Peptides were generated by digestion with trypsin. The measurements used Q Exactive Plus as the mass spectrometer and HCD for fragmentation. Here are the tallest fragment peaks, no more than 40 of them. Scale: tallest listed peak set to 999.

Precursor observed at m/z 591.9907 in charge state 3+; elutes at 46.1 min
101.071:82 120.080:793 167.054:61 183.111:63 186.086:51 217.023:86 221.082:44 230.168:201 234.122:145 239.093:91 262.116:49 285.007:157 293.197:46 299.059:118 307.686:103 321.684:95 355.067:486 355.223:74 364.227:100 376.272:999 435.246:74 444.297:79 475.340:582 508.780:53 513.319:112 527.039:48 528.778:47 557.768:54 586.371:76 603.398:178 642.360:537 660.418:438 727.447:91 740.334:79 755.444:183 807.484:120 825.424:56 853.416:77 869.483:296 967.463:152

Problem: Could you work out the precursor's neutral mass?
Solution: Applying (m/z − 1.00728) × 3 yields 1772.950 Da.

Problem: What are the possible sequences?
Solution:
#1 [+229.1629]-TLS[+79.9663]EINFGQVK[+229.1629] | 95%

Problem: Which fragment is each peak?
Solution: 376.272 y1+; 120.080 immonium F; 475.340 y2+; 642.360 b4-H3PO4+; 660.418 y4+; 869.483 b6-H3PO4+; 230.168 whole tag; 755.444 b5-H3PO4+; 603.398 y3+; 967.463 b6+; 234.122 int(NF-CO); 807.484 y5+; 513.319 b3-H3PO4+; 101.071 immonium Q; 740.334 b4+; 444.297 b2+; 853.416 b5+; 586.371 y3-NH3+; 825.424 a5+; 186.086 int(GQ); 262.116 int(NF)

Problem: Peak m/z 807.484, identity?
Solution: Ion: y5+. m/z: 807.484. Corresponds to the last 5 residues (FGQVK), charge 1+.

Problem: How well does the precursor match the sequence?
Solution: The deviation from the calculated m/z of 591.9899 is +1.3 ppm.

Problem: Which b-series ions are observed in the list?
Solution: b2, b4, b5 and b6.

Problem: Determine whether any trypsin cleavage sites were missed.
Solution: None were missed.